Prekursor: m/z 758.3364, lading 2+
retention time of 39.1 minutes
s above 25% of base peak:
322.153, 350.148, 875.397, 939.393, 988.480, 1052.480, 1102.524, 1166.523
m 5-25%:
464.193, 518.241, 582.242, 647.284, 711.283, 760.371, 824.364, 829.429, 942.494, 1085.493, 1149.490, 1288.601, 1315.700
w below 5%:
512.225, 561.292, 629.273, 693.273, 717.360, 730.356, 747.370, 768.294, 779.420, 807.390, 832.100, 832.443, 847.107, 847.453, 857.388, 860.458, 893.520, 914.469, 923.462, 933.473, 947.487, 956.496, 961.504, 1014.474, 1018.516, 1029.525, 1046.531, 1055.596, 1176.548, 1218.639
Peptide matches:
1. YWNIDLEEMM(+15.99)R: 75%
2. YWNIDLEEM(+15.99)MR: 25%
The peaks do not settle the modification site.
Protein: Small ribosomal subunit protein uS2c (rps2, P56797) | Protein's organism: Arabidopsis thaliana
What each peak is (top candidate): {"322.153": "y2", "350.148": "b2", "464.193": "b3", "518.241": "y4-CH4SO", "582.242": "y4", "647.284": "y5-CH4SO", "693.273": "y5-H2O", "711.283": "y5", "760.371": "y6-CH4SO", "824.364": "y6", "875.397": "y7-CH4SO", "939.393": "y7", "988.480": "y8-CH4SO", "1052.480": "y8", "1102.524": "y9-CH4SO", "1149.490": "y9-NH3", "1166.523": "y9", "1288.601": "y10-CH4SO"}

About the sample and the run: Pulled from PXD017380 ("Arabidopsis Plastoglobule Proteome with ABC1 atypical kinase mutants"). The sample was taken from Arabidopsis thaliana. Cleaved with trypsin. The instrument used was Q Exactive.